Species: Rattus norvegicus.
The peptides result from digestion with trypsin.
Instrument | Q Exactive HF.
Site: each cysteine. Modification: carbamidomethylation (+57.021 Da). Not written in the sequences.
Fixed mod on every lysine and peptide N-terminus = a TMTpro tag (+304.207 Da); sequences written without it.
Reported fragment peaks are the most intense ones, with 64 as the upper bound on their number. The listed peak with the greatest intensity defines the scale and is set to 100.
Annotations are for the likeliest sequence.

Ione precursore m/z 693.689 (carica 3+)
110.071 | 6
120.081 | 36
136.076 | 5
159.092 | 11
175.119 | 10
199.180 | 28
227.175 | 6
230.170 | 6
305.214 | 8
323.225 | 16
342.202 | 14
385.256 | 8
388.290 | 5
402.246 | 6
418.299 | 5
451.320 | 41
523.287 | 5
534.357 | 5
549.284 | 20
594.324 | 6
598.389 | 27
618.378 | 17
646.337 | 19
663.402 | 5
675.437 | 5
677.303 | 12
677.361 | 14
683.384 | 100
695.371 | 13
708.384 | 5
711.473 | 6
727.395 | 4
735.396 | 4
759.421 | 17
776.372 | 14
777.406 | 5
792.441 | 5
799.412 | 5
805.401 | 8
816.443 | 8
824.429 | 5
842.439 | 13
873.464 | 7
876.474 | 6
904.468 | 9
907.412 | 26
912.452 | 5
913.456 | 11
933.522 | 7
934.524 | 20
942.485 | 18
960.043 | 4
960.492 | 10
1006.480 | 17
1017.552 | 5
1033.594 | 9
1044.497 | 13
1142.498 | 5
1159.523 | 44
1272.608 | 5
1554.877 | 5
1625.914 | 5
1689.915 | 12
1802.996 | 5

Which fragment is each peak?
y1 175.119
y3 402.246
y5 677.303
y6 776.372
y7 907.412
y8 1006.480
b2 549.284
b3 646.337
b4 759.421
b5 816.443
b6 873.464
b7 960.492
b7-H2O 942.485
whole tag 305.214

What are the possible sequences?
EDPLGGSLVMVCDINR
P(correct): 99%

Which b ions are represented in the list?
b2, b3, b4, b5, b6 and b7.

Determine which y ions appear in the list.
y1, y3, y5, y6, y7 and y8.

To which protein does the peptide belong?
2-methoxy-6-polyprenyl-1,4-benzoquinol methylase, mitochondrial (Coq5, Q4G064), residues 159 to 174; it is shared, with other genes numbering 1.

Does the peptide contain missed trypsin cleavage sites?
None.